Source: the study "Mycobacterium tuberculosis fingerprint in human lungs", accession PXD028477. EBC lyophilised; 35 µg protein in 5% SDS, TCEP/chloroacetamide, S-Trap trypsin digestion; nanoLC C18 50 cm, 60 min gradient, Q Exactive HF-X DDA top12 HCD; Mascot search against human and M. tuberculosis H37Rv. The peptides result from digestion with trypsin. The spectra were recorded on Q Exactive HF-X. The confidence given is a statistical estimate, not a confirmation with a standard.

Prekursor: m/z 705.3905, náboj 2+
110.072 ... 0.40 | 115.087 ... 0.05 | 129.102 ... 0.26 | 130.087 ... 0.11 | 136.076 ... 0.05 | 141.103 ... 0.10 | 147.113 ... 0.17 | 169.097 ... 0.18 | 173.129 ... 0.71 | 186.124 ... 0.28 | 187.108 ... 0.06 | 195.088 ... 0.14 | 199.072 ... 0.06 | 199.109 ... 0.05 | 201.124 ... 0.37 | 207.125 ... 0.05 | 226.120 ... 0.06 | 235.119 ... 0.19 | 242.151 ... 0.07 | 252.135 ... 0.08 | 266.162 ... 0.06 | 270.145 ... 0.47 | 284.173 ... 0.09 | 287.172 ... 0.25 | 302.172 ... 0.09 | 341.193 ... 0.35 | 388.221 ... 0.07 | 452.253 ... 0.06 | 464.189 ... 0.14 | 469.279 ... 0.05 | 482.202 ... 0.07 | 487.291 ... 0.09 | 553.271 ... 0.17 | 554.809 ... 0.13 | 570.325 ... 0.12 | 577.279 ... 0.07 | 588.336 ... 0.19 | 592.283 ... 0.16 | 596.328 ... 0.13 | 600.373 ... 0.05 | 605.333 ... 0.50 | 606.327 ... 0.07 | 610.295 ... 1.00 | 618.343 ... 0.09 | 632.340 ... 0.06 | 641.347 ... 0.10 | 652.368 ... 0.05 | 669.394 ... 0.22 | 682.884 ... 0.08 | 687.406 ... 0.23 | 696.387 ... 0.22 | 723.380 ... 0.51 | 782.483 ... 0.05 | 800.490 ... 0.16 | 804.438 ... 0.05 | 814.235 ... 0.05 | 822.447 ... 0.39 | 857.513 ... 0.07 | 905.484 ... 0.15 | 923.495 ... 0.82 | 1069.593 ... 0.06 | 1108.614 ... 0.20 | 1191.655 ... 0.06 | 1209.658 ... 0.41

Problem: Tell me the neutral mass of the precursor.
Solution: 1408.766 Da = 2 × (m/z − 1.00728).

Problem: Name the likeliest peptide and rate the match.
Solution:
1. TVTK[+57.0215]TVIGPDGHK (0.90)

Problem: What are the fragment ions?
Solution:
- 147.113: y1
- 284.173: y2
- 341.193: y3
- 553.271: y5
- 610.295: y6
- 723.380: y7
- 822.447: y8
- 923.495: y9
- 1108.614: y10
- 554.809: y10²⁺
- 1209.658: y11
- 605.333: y11²⁺
- 201.124: b2
- 302.172: b3
- 487.291: b4
- 588.336: b5
- 687.406: b6
- 800.490: b7
- 857.513: b8
- 1069.593: b10
- 632.340: b12²⁺
- 129.102: y1-H2O
- 130.087: y1-NH3
- 266.162: y2-H2O
- 592.283: y6-H2O
- 804.438: y8-H2O
- 905.484: y9-H2O
- 1191.655: y11-H2O
- 596.328: y11-H2O²⁺
- 469.279: b4-H2O
- 570.325: b5-H2O
- 669.394: b6-H2O
- 782.483: b7-H2O
- 173.129: a2
- 696.387: parent-H2O²⁺
- 195.088: int(GH)
- 287.172: int(TK[+57.0215])
- 388.221: int(TK[+57.0215]T)
- 110.072: immonium H

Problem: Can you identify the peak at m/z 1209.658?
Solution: Ion: y11. m/z: 1209.658. Corresponds to the last 11 residues (TKTVIGPDGHK), charge 1+.

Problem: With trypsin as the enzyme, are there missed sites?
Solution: The peptide contains none.

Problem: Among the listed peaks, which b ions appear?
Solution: b2, b3, b4, b5, b6, b7, b8, b10 and b12.

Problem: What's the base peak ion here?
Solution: At m/z 610.295 the ion is y6, which denotes the last 6 residues (GPDGHK), charge 1+.